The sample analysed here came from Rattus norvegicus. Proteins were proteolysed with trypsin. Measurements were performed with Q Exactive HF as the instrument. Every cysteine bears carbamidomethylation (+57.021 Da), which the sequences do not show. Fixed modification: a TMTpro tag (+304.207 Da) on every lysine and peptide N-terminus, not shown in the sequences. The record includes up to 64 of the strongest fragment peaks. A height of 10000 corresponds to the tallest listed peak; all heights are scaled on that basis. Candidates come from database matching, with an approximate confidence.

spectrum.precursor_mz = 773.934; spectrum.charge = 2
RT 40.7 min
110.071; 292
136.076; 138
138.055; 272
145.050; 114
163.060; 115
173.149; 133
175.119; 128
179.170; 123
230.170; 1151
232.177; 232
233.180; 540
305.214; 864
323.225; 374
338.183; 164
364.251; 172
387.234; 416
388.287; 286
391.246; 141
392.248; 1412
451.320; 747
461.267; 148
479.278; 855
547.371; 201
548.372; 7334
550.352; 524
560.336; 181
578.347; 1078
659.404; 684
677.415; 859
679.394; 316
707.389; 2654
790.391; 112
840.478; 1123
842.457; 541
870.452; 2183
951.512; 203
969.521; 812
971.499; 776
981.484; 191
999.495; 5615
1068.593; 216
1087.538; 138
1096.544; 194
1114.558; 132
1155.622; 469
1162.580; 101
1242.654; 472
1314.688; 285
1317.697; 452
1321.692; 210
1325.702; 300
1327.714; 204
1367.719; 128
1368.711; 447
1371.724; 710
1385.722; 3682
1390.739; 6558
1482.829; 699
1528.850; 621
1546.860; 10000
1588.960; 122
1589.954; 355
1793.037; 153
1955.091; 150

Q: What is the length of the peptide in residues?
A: 8 amino acid residues.

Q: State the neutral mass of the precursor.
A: 1545.853 Da, which is the difference m/z − 1.00728 multiplied by 2.

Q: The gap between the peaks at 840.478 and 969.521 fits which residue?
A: Here the gap is 129.043, a match for glutamate (E) with its residue mass of 129.043.

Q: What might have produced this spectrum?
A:
- SSVEYEPK	secure

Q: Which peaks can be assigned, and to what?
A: 1546.860 precursor, 548.372 y2, 999.495 b6, 707.389 b4, 870.452 b5, 392.248 b1, 840.478 y4, 578.347 b3, 305.214 cleaved tag, 677.415 y3, 479.278 b2, 969.521 y5, 971.499 a6, 451.320 y1, 659.404 y3-H2O, 842.457 a5, 550.352 a3, 1155.622 y7, 679.394 a4, 1068.593 y6, 951.512 y5-H2O, 1096.544 b7, 981.484 b6-H2O, 560.336 b3-H2O, 364.251 a1, 461.267 b2-H2O, 136.076 imm Y

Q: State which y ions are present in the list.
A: y1, y2, y3, y4, y5, y6 and y7.